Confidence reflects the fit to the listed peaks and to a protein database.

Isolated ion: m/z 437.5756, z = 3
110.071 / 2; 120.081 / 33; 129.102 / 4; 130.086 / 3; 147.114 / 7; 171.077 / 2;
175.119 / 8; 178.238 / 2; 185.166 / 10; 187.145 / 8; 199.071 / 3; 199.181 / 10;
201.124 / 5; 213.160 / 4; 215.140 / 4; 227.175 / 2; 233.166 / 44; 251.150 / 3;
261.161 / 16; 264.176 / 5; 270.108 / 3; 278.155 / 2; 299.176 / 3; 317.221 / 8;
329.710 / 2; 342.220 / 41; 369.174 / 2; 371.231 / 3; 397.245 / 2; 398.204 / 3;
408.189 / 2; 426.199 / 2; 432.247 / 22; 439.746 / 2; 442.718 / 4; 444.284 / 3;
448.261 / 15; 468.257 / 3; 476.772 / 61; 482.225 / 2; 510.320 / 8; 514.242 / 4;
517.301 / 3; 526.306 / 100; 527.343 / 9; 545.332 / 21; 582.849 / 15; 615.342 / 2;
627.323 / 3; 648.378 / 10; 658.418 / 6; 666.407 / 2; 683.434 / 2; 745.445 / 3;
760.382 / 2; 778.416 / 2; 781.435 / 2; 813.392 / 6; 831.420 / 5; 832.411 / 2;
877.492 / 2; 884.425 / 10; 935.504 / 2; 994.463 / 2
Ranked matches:
* LVTLAGELSHDR | fairly confident
Elemental formula: C56H95N17O19; Explained intensity: 9%; Backbone bonds with an ion: 6 of 11; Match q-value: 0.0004; Measured neutral mass: 1309.705 Da
Ions assigned: H immonium (110.071); y1 (175.119); a2 (185.166); b2 (213.160); y8²⁺ (442.718); y4 (514.242); y5 (627.323); y7 (813.392); y8 (884.425)
Looks chimeric with: ESLIDGIK (2+, m/z 437.75): y1 (147.114); y3 (317.221); y4 (432.247); y5 (545.332); y6 (658.418); y7 (745.445)

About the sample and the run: Enzymatic digestion was performed using trypsin. The fragmentation method was HCD, and the measurements were made on Orbitrap Fusion Lumos.